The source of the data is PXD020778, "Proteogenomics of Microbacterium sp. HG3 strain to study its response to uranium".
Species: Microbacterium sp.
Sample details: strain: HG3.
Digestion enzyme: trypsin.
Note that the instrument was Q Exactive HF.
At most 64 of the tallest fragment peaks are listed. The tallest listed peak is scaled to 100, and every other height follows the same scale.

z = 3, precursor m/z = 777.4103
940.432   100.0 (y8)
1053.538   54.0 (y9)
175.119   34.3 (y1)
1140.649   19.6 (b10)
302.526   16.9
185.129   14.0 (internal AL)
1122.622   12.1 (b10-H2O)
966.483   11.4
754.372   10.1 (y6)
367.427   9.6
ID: LRLPIM[Oxidation]EALSHIGEEVTSYR, fairly confident, 90%
Mods: oxidation on M6 | Mass error: -0.4 ppm | Share of listed intensity explained: 87% | Protein match: Chromosomal replication initiator protein DnaA (dnaA, A0ACD4B6B5)